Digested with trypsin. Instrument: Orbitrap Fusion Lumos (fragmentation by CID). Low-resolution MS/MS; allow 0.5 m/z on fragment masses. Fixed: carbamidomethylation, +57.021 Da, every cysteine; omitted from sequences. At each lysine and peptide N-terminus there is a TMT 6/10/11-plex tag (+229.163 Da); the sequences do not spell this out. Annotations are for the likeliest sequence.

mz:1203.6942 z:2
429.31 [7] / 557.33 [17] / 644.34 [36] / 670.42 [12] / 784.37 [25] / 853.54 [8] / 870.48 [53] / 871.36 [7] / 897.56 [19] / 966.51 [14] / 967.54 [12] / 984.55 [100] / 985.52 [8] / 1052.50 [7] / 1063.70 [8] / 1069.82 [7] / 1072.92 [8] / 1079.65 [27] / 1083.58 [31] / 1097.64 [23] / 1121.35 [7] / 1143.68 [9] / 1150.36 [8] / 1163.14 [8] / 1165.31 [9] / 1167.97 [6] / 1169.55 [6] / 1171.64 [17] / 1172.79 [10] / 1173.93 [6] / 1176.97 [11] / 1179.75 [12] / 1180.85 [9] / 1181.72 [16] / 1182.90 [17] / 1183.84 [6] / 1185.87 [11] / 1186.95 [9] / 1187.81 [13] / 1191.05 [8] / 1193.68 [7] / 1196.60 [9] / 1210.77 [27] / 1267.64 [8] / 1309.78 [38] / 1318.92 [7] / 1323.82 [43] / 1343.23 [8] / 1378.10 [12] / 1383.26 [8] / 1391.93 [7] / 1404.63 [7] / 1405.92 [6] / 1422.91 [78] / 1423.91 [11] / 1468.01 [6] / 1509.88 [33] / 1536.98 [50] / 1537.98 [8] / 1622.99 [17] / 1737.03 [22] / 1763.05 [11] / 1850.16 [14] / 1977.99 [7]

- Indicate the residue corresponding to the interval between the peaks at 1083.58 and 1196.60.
  Gap of 113.02 observed, consistent with residue mass 113.08 for leucine or isoleucine (L/I).

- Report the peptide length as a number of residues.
  20 amino acid residues.

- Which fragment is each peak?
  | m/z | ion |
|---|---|
| 644.34 | y_6 |
| 870.48 | y_8 +PE |
| 1083.58 | y_10 +VN |
| 1196.60 | y_11 +L |
| 1309.78 | y_12 +L |
| 1509.88 | y_14 +SI |
| 1622.99 | y_15 +L |
| 1737.03 | y_16 +N |
| 1850.16 | y_17 +L |
| 429.31 | b_2 +QA |
| 557.33 | b_3 +Q |
| 670.42 | b_4 +L |
| 784.37 | b_5 +N |
| 897.56 | b_6 +L |
| 1097.64 | b_8 +SI |
| 1210.77 | b_9 +L |
| 1323.82 | b_10 +L |
| 1536.98 | b_12 +VN |
| 1763.05 | b_14 +PE |
| 853.54 | y_8-NH3 |
| 1179.75 | y_11-NH3 |
| 1079.65 | b_8-H2O |
| 1193.68 | b_9-NH3 |
| 1069.82 | a_8 |
| 1182.90 | a_9 |
| 966.51 | y_9-H2O or b_7-H2O |
| 984.55 | y_9 or b_7 |
| 1422.91 | y_13 or b_11 |
| 871.36 | y_8 isotope |
| 1180.85 | y_11-NH3 isotope |
| 1537.98 | b_12 isotope |

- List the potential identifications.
  QAQLNLSILLVNPEGPTLTR
P(correct): 0.99

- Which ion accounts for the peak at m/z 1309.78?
  That's y_12 at m/z 1309.78, in other words the last 12 residues (LLVNPEGPTLTR), charge 1+.

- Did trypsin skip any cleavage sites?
  There are none.

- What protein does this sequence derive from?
  Fatty acid synthase (Fasn, P12785), residues 2208 to 2227.